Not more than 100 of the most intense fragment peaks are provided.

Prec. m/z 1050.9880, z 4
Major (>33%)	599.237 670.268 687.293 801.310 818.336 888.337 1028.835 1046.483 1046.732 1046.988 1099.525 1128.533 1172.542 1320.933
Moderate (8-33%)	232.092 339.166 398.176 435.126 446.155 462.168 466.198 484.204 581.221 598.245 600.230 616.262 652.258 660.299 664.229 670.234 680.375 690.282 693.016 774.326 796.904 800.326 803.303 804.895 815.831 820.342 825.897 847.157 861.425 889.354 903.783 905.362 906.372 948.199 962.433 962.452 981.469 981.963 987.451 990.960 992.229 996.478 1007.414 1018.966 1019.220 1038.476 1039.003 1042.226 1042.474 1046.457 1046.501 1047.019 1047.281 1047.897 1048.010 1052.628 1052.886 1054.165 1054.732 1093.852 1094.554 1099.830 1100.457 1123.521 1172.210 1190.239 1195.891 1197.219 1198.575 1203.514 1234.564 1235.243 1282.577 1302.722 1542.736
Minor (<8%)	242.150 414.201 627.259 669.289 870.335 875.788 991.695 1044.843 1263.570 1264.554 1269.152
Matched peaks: 680.375 y6, 804.895 y15(2+), 981.469 y18(2+) +HTD, 1094.554 y20(2+) +IL, 903.783 y25(3+), 996.478 y27(3+) +DY, 1542.736 y28(2+) +P, 1028.835 y28(3+), 1099.525 y30(3+) +PD, 1128.533 y31(3+) +S, 1172.210 y32(3+) +M, 1195.891 y33(3+) +A, 1018.966 y38(4+), 242.150 b2 +QL, 414.201 b4 +DG, 616.262 b6 +SD, 687.293 b7 +A, 818.336 b8 +M, 905.362 b9 +S, 1203.514 b34(3+), 339.166 b3-H2O, 484.204 b5-NH3, 598.245 b6-H2O, 599.237 b6-NH3, 669.289 b7-H2O, 670.268 b7-NH3, 800.326 b8-H2O, 801.310 b8-NH3, 888.337 b9-NH3, 1046.483 prec-H2O(4+), 1046.732 prec-NH3(4+), 1019.220 y38(4+) M+1, 1046.988 prec-NH3(4+) M+1, 1172.542 y32(3+) M+1
Best match: QLDGSDAMSPDPDYSSAYLILHTDNPSLEGHGHSFTIGR
Chance of being right: 90%
Formula: C181H270N50O64S; Matched intensity: 57%; Source protein: Mitochondrial enolase superfamily member 1 (XAT740_LOCUS46027, A0A815ZPY9); Neutral mass: 4199.923 Da; Order not shown by the fragments: D3-G4, S5-D6, P10-D11, D13-Y14, S15-L19, H22-D24, N25-H33, F35-R39

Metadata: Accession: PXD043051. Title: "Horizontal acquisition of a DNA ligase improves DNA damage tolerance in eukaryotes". The biological material was derived from Adineta vaga. Experimental condition: material: whole animal soluble protein extract. Digestion was done with trypsin. Measurements were performed with timsTOF Pro as the instrument.